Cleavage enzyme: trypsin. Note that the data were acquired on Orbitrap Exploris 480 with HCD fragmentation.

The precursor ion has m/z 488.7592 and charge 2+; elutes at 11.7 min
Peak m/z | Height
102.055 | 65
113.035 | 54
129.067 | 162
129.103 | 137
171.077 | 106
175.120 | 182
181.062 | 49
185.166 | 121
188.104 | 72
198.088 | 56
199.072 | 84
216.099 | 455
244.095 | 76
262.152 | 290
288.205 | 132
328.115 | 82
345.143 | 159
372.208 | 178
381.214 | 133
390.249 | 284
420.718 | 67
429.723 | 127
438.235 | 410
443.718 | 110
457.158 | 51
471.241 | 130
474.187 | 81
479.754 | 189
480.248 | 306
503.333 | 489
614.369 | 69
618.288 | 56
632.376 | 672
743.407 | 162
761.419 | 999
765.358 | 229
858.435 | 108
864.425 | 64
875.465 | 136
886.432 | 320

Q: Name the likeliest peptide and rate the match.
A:
1) TNEELKSR (confidence 0.99)

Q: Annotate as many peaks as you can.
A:
mz,ion
761.419,y6
632.376,y5
503.333,y4
216.099,b2
438.235,y7 2+
480.248,precursor-NH3 2+
262.152,y2
390.249,y3
479.754,precursor-H2O 2+
175.120,y1
372.208,y6-H2O 2+
743.407,y6-H2O
345.143,b3
875.465,y7
381.214,y6 2+
429.723,y7-NH3 2+
858.435,y7-NH3
199.072,b2-NH3
328.115,b3-NH3
474.187,b4
244.095,NE internal
188.104,a2
614.369,y5-H2O
102.055,Imm-E
198.088,b2-H2O
457.158,b4-NH3